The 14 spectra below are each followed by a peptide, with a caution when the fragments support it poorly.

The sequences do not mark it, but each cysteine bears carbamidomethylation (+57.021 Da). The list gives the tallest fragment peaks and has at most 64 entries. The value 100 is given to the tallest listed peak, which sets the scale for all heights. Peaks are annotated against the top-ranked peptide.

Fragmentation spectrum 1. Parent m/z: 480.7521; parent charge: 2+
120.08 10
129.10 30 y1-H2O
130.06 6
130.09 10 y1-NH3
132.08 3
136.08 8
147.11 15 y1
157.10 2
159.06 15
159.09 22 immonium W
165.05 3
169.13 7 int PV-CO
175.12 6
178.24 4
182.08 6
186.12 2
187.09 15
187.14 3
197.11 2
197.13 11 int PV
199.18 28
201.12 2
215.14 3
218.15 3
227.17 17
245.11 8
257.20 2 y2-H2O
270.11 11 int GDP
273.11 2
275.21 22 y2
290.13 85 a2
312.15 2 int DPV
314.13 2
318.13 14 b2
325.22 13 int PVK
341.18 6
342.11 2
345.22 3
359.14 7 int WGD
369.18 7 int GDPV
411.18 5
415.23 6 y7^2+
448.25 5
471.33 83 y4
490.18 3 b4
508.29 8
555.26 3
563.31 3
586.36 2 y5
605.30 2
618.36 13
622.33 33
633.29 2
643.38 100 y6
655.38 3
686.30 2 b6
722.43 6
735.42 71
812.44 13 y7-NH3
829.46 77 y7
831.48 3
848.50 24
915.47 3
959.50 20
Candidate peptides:
1. MWGDPVKK (99%)

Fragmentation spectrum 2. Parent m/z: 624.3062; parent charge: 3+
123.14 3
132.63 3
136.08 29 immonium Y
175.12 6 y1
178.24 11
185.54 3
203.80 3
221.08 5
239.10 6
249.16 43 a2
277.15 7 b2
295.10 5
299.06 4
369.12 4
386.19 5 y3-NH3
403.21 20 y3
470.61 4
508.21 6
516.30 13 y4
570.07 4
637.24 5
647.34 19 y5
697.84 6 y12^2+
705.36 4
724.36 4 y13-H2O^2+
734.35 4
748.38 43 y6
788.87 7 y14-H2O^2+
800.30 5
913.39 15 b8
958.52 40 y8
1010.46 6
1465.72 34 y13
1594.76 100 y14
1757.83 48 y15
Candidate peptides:
1. LYEAGELDPLTMLPMR + a sodium ion in place of a proton (+21.982 Da) (site open) (90%)

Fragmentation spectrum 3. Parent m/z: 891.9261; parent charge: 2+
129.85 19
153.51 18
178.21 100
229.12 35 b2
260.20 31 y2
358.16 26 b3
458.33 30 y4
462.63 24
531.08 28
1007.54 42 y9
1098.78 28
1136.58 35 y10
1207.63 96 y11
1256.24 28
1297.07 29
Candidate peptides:
1. LDEM(+15.99)AAEM(+31.99)ADSIVVLK (30%)

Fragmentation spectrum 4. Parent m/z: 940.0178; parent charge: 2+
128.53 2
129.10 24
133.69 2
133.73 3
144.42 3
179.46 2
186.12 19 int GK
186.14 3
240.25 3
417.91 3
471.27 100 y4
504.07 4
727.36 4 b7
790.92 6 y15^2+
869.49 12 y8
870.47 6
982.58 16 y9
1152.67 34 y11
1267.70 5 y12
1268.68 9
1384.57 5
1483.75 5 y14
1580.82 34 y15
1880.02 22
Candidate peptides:
1. IGKPSEN(+0.98)GILAVIDPQAR (90%)

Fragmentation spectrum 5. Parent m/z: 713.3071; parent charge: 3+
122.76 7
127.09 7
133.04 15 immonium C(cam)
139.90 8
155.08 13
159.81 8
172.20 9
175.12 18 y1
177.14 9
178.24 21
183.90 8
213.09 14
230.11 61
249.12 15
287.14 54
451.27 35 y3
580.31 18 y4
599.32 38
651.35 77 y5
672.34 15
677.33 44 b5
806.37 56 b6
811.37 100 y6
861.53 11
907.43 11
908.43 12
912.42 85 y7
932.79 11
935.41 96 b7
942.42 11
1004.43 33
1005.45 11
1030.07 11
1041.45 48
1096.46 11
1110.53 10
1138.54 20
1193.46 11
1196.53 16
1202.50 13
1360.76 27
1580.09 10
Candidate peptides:
1. YRELDEECETCAEYLR as its M+2 isotope (99%)

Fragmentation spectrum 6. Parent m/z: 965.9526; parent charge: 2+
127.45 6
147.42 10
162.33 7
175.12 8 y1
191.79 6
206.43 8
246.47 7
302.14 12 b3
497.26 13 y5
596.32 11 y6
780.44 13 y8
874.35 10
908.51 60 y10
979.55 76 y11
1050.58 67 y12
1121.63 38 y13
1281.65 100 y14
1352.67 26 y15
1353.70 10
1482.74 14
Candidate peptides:
1. SDVM(+15.99)EACAAAGAALVGAGHR as its M+1 isotope (99%)

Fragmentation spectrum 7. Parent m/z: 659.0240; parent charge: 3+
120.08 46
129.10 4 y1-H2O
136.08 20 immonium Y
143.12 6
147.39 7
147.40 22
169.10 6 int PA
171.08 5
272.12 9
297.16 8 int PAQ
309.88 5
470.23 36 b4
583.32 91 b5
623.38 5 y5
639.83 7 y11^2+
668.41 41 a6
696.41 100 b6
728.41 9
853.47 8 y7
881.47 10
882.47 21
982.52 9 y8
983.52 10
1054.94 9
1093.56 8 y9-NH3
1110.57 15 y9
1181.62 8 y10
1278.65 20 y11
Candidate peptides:
1. RTPDLIPAQETESYLLK as its M+1 isotope (99%)

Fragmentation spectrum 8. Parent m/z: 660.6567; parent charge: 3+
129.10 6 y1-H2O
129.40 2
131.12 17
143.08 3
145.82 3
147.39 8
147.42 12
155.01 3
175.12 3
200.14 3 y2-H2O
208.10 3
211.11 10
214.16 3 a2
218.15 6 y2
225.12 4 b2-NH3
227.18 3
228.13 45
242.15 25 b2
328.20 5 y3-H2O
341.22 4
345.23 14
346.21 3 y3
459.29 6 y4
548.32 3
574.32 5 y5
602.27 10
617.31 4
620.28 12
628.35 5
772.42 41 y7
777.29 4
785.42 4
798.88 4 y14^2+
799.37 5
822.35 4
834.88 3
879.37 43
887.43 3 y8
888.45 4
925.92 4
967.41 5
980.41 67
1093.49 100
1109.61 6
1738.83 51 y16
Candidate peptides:
1. LQAASDESYKDPTN(+0.98)LQAK (90%)

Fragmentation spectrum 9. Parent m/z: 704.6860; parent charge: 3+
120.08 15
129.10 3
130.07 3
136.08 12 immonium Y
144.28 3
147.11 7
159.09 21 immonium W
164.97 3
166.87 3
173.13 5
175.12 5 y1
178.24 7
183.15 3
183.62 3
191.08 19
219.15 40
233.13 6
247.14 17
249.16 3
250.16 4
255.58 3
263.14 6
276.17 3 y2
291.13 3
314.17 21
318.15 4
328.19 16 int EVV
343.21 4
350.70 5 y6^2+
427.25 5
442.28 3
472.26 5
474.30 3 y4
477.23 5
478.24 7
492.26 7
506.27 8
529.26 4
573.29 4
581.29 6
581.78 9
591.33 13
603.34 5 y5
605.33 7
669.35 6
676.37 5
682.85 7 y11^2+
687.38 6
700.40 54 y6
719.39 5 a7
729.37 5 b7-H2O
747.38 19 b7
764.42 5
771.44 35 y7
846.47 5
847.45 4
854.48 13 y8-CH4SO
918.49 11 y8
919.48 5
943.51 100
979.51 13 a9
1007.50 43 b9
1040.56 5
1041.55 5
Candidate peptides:
1. RTTMVGTPYWM(+15.99)APEVVTR as its M+1 isotope (95%)

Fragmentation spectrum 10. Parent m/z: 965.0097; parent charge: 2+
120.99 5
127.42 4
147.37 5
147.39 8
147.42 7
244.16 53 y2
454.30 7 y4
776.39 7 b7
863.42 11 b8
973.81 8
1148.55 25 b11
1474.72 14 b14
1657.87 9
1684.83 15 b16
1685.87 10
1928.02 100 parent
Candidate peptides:
1. RQTTTTSSPTSPTQPIPK as its M+1 isotope (90%)

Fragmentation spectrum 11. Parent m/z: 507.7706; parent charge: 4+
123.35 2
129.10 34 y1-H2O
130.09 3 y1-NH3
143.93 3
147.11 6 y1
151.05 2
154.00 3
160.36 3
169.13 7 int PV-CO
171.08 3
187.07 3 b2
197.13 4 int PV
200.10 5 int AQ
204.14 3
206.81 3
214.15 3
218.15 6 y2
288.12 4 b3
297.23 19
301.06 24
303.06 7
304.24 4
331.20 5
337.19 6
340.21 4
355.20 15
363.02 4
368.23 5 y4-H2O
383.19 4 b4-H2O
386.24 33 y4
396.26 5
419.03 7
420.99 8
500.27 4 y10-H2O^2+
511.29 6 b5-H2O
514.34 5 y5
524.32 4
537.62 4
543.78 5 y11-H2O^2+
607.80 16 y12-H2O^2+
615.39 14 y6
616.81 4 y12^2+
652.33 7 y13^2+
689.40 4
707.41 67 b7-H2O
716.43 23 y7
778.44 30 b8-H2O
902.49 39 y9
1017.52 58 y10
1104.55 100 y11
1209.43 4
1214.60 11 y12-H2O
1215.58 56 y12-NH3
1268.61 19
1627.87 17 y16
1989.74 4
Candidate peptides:
1. EGTLKPVAQSN(+0.98)GETTKPAAK (98%)

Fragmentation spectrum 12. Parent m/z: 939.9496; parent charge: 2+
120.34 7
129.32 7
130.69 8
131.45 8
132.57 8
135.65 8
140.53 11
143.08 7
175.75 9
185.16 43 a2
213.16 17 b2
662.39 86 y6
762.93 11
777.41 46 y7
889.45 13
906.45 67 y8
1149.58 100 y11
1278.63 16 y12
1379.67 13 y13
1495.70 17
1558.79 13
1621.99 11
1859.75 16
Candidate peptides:
1. LVGDDTEGSVEN(+0.98)SLSISR (90%)

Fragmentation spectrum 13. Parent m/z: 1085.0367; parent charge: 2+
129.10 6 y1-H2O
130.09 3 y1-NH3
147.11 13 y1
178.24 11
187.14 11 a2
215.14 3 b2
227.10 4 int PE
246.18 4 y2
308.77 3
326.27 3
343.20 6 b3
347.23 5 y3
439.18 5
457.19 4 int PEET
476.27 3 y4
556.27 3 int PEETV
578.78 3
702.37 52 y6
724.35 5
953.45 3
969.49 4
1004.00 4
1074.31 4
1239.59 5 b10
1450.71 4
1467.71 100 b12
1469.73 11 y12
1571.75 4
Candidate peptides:
1. TLQQQTFQIEIDPEETVK, carrying a sodium ion in place of a proton (+21.982 Da) at an undetermined site (90%)

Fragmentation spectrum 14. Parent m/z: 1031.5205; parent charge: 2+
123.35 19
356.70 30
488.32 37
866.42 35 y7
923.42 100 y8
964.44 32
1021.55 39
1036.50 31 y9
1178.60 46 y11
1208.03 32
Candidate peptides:
1. LDATGVNNVAALGN(+0.98)MIMTQK (45%)
2. LDATGVNNVAALGNMIMTQ(+0.98)K (5%)

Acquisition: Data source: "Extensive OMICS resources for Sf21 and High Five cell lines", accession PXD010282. The study covers Spodoptera frugiperda and Trichoplusia ni. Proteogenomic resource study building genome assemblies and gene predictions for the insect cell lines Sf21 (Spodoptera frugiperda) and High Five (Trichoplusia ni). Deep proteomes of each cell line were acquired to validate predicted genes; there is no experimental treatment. For digestion, trypsin was used. These are deconvoluted peaks, so an ion of higher charge, the precursor included, can appear at its 1+ m/z.